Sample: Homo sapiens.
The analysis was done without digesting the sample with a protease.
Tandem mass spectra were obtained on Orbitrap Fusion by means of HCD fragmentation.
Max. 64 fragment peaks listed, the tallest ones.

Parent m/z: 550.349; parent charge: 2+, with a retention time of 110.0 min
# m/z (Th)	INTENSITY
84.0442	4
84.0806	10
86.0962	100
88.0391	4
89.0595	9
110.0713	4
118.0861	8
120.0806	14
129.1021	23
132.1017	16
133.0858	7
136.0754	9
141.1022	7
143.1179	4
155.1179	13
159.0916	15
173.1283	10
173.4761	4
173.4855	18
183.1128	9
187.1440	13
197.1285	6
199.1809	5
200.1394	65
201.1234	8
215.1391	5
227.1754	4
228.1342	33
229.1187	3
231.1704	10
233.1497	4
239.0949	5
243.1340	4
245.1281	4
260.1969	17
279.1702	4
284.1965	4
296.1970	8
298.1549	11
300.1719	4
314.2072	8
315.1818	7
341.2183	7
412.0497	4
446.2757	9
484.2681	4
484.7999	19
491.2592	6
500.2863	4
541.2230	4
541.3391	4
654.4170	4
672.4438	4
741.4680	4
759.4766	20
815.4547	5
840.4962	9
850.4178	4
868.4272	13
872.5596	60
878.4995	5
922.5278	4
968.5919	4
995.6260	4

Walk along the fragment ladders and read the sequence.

The 2+ precursor ion, m/z 550.349, has neutral mass 1098.683 Da.

The y series goes from the C-terminus, and its starting value is water plus a proton (19.018):
y1 132.1017: +113.0839 = L/I
y2 260.1969: +128.0952 = K
y3 446.2757: +186.0788 = W
y5 672.4438: +226.1681 = possibly L/I + L/I
y6 759.4766: +87.0328 = S
y7 872.5596: +113.0830 = L/I
MH+ minus the last y ion: 227.13 = a gap, perhaps A + R, or L/I + N, or Q + V

b series (read from the N-terminus; start 1.007, a proton):
b2 228.1342: +227.1269 = a gap, perhaps A + R, or L/I + N, or Q + V
b3 341.2183: +113.0841 = L/I
b5 541.3391: +200.1208 = a gap, perhaps L/I + S, or T + V
b6 654.4170: +113.0779 = L/I
b7 840.4962: +186.0792 = W
b8 968.5919: +128.0957 = K
What remains between the final b ion and the whole peptide (MH+, less water)? 113.09 = L/I

The complement of y 672.4438 lies 113.08 from b 541.3391: L/I

Partial sequence: {227.1269}LSLLWKL. I and L are not distinguished.

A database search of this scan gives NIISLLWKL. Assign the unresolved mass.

227.1269 = NI (calculated 227.127)
Its calculated mass is 1098.680 Da, and the precursor gives 1098.683.

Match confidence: 99%
Ion assignments:
immonium L/I 86.0962
a2+ 200.1394
y7+ 872.5596
b2+ 228.1342
y6+ 759.4766
b8++ 484.7999
y2+ 260.1969
y1+ 132.1017
immonium W 159.0916
internal IS-CO 173.1283
immonium K-NH3 84.0806
internal IS-H2O 183.1128
b7+ 840.4962
y3+ 446.2757
internal IS 201.1234
internal IIS-H2O 296.1970
internal IIS 314.2072
b3+ 341.2183
internal WK 315.1818
internal II-CO 199.1809
internal SLLW 500.2863
y5+ 672.4438
b6+ 654.4170
internal LW 300.1719
y6-H2O+ 741.4680
internal II 227.1754
b5+ 541.3391
b8+ 968.5919